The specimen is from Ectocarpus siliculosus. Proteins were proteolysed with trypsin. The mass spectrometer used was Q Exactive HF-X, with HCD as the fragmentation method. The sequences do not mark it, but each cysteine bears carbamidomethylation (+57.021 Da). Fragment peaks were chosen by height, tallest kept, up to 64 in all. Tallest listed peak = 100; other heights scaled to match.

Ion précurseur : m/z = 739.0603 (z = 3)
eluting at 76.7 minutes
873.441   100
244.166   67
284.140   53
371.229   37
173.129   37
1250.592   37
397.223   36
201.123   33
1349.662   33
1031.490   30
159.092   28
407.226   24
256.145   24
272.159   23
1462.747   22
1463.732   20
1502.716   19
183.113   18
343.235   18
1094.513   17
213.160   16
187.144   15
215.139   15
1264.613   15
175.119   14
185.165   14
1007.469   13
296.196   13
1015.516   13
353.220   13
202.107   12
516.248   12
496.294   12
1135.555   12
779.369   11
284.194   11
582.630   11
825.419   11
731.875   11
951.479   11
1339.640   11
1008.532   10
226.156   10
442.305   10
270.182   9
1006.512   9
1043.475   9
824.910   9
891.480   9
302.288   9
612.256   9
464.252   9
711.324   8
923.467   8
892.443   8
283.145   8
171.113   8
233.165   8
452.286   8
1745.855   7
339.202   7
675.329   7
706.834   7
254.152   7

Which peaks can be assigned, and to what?
y2 +PK 244.166; y3 +Y 407.226; y7 891.480; y8 +D 1006.512; y9 +E 1135.555; y10 +D 1250.592; y11 +V 1349.662; y11++ 675.329; y12 +L 1462.747; y12++ 731.875; y13++ +W 824.910; y14 +P 1745.855; y14++ 873.441; y16++ +GV 951.479; b2 +VT 201.123; b4 +LG 371.229; y2-H2O 226.156; b2-H2O 183.113; b3-H2O 296.196; b4-H2O 353.220; b5-H2O 452.286; a2 173.129; a4 343.235; int(LG) 171.113; int(TL-CO) 187.144; int(TL) 215.139; int(PW-CO) 256.145; int(LGV) 270.182; int(TLG) 272.159; int(PW) 284.140; int(PWL) 397.223; int(VPWL) 496.294; Imm-W 159.092

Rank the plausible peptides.
1. VTLGVPWLVDEDQEKVYPK (0.99)
Probably mixed in: LVAVSDIFEEAGAR (2+), giving y1 175.119; b2 213.160; b3 284.194; y7 779.369; y8 892.443; y10 1094.513; y12 1264.613